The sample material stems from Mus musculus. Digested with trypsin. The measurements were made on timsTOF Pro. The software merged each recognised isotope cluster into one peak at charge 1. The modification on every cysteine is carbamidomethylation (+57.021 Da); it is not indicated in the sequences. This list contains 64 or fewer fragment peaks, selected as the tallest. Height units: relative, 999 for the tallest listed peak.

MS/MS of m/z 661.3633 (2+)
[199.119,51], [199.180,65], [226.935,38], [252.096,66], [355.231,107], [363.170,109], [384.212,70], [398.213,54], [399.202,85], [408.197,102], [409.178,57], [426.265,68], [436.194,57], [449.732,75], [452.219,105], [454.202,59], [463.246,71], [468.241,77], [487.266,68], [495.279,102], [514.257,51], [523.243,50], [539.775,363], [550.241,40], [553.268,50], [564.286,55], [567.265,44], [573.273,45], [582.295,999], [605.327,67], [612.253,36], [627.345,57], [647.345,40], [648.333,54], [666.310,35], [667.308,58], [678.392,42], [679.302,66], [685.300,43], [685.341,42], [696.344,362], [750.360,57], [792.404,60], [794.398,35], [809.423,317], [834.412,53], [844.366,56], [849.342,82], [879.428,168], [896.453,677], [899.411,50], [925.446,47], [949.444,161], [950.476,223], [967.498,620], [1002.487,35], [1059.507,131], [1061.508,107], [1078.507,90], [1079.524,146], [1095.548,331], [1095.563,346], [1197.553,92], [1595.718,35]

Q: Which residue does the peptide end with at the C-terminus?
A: Residue: lysine (K).

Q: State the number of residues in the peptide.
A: Number of residues: 12.

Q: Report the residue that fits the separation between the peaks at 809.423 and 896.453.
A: Between the peaks lies a gap of 87.030, matching serine (S), for which the residue mass is 87.032.

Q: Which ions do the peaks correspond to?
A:
199.180,a2
355.231,b3
398.213,y3
426.265,b4
436.194,int PSNH
564.286,y5-H2O
582.295,y5
696.344,y6
792.404,y7-NH3
809.423,y7
879.428,y8-NH3
896.453,y8
950.476,y9-NH3
967.498,y9
1095.548,y10

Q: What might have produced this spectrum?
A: IIQASLNPSNHK 99%

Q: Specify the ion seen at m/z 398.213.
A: For m/z 398.213, the assignment is y3: the last 3 residues (NHK), charge 1+.

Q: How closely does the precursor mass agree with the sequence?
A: We calculate m/z 661.3648, so the error is -2.2 ppm.